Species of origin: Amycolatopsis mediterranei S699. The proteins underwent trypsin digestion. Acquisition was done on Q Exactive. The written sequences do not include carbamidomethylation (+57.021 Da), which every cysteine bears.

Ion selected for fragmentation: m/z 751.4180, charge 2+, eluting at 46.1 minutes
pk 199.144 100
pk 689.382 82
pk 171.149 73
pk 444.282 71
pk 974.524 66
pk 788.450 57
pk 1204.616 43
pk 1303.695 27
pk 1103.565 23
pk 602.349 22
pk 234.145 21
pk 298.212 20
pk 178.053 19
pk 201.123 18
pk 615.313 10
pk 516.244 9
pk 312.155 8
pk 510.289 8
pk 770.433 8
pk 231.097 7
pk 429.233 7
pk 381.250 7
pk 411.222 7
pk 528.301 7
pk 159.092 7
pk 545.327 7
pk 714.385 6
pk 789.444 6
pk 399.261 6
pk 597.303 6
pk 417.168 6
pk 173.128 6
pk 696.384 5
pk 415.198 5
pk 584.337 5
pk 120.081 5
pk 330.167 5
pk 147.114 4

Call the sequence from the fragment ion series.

The neutral mass of the precursor (m/z 751.4180, 2+) is 1500.821 Da.

From the C-terminus, the y series, with water plus one proton (19.018) as its origin:
y1 147.114: +128.096 = K
y2 234.145: +87.031 = S
y4 444.282: +210.137 = maybe L/I + P; order not shown
y5 545.327: +101.045 = T
y6 602.349: +57.022 = G
y7 689.382: +87.033 = S
y8 788.450: +99.068 = V
y9 974.524: +186.074 = W
y10 1103.565: +129.041 = E
y11 1204.616: +101.051 = T
y12 1303.695: +99.079 = V
Last y ion to MH+: 198.13 = a mass that would fit V + V

Stepping through the b ions from the N-terminus, beginning from a proton (1.007):
b2 199.144: +198.137 = a mass that would fit V + V
b3 298.212: +99.068 = V
b4 399.261: +101.049 = T
b5 528.301: +129.040 = E
b6 714.385: +186.084 = W

From these steps alone: <gap 198.137>VTEWVSGT<gap 210.137>SK.

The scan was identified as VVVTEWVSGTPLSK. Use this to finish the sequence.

VV weighs 198.137, for the gap of 198.137.
PL weighs 210.137, for the gap of 210.137.
The whole peptide comes to 1500.819 Da, against 1500.821 measured.

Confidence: 99%
Fragment ions: [(147.114, "y1"), (159.092, "W immonium"), (171.149, "a2"), (173.128, "internal VT-28"), (199.144, "b2"), (201.123, "internal VT"), (231.097, "internal TE"), (234.145, "y2"), (298.212, "b3"), (312.155, "internal VTE-18"), (330.167, "internal VTE"), (381.250, "b4-18"), (399.261, "b4"), (415.198, "internal EWV"), (429.233, "internal VVTE"), (444.282, "y4"), (510.289, "b5-18"), (516.244, "internal VTEW"), (528.301, "b5"), (545.327, "y5"), (584.337, "y6-18"), (602.349, "y6"), (689.382, "y7"), (714.385, "b6"), (770.433, "y8-18"), (788.450, "y8"), (974.524, "y9"), (1103.565, "y10"), (1204.616, "y11"), (1303.695, "y12")]